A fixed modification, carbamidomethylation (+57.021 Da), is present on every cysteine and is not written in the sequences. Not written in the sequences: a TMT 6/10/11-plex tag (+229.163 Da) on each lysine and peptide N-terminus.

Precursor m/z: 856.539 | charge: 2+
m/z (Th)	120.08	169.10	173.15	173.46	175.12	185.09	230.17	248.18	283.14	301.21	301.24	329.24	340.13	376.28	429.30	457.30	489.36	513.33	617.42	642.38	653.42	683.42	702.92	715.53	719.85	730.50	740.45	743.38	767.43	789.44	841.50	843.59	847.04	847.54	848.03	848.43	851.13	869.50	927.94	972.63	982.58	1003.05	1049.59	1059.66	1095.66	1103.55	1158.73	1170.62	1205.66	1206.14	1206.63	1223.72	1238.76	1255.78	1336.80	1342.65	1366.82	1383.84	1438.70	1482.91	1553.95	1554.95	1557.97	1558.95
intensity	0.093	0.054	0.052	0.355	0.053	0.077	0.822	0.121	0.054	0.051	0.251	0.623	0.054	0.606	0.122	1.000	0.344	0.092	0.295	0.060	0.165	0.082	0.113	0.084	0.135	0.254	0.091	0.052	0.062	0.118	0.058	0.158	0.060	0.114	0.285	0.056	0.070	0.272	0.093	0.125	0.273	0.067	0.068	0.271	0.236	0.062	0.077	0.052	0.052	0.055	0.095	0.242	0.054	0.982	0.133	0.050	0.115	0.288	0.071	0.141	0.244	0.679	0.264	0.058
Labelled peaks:
tag ion	230.17
a(1)	301.24
b(1)	329.24
y(1)	376.28
a(2)	429.30
b(2)	457.30
y(2)	489.36
y(3)	617.42
b(4)	653.42
y(10)-H2O^2+	683.42
y(4)	730.50
b(5)	740.45
a(6)	841.50
y(5)	843.59
precursor-H2O^2+	847.54
precursor-NH3^2+	848.03
b(6)	869.50
y(6)	972.63
b(7)	982.58
y(7)	1059.66
b(8)	1095.66
y(8)	1158.73
b(9)	1223.72
y(9)-NH3	1238.76
y(9)	1255.78
b(10)	1336.80
y(10)-NH3	1366.82
y(10)	1383.84
Proposed sequence: VQPVSEILQLK
Estimated probability: 99%
Mods: only the fixed ones; Elemental formula: C73[13C]8H140N16[15N]2O21; Bonds covered: 10 of 10; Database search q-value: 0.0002; From protein: Ectonucleotide pyrophosphatase/phosphodiesterase family member 3 (ENPP3, O14638); Location: 855-865; Taxon: Homo sapiens; Measured neutral mass: 1711.063 Da

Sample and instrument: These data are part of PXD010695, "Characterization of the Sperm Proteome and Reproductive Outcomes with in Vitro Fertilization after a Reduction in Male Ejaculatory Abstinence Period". The sample was taken from Homo sapiens. Experimental condition: material: sperm from semen; clinical group: normal. Digestion was done with trypsin. Instrument = Orbitrap Fusion; fragmentation = HCD.